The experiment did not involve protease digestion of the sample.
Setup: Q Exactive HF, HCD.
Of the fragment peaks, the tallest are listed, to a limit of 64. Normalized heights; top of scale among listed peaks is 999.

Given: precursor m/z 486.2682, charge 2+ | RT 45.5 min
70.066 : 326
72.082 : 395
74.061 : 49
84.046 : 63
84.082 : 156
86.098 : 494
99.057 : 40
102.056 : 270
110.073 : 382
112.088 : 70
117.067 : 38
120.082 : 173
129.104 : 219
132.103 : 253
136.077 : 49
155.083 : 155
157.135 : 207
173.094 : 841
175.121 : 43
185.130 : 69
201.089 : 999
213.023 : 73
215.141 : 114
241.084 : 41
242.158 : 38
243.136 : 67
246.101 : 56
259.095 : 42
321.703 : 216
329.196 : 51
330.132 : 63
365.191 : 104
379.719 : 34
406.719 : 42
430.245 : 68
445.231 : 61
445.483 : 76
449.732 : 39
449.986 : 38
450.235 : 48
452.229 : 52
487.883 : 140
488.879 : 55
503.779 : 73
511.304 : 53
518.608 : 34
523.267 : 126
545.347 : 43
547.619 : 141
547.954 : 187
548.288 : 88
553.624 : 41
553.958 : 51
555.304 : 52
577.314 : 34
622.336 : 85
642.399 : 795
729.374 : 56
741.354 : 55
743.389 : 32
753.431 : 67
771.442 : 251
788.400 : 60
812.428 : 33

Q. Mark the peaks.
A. 132.103 y1, 545.347 y5, 642.399 y6, 321.703 y6++, 771.442 y7, 201.089 b2, 330.132 b3, 741.354 b7, 753.431 y7-H2O, 173.094 a2, 241.084 internal EE-H2O, 259.095 internal EE, 511.304 internal PSRAV, 70.066 immonium P, 72.082 immonium V, 84.046 immonium E-H2O, 86.098 immonium L/I, 102.056 immonium E, 112.088 immonium R-NH3

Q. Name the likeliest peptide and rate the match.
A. AEEPSRAVL
Confidence in the match: confident
Other possibilities: none close

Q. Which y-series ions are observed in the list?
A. y1, y5, y6 and y7.

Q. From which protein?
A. Microtubule-associated protein 1B (MAP1B, P46821), residues 2394 to 2402.